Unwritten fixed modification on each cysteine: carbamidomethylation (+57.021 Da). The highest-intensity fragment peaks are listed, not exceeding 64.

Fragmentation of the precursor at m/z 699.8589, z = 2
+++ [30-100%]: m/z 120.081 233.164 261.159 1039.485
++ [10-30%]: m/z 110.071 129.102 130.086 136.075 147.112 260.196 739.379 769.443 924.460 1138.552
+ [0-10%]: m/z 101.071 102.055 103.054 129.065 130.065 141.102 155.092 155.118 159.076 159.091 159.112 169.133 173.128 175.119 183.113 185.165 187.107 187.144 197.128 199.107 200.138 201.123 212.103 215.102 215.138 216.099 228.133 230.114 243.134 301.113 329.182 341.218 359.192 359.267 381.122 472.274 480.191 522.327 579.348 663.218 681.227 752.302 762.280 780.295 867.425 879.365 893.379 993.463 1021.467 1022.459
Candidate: FLVN[Deamidated]GQCGYVLK (0.99)
Molecular formula: C64H99N15O18S | Calculated mass: 1397.7013 Da | Precursor mass error: +1.4 ppm | Intensity explained: 69% | Cleavages seen: 9 of 11 | Source protein: 1-phosphatidylinositol 4,5-bisphosphate phosphodiesterase delta-3 (PLCD3, Q8N3E9) | Protein positions: 628-639 | Stretches of unproven order: F1-L2, G5-Q6
Peak annotations: 233.16 a2, 120.08 imm F, 261.16 b2, 1039.49 y9, 147.11 y1, 1138.55 y10, 129.10 y1-H2O, 924.46 y8, 136.08 imm Y, 739.38 y6, 130.09 y1-NH3, 260.20 y2, 579.35 y5, 359.27 y3, 187.11 internal VN[Deamidated]-CO, 101.07 imm Q, 215.10 internal VN[Deamidated], 301.11 internal N[Deamidated]GQ, 381.12 internal CGY, 522.33 y4, 480.19 internal CGYV

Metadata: Origin (species): Homo sapiens. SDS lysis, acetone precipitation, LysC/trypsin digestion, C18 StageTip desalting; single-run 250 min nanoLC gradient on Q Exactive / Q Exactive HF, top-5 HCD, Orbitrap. The sample: material: cell line; strain: OVSAHO. The digest was prepared with trypsin. Fragmentation by HCD.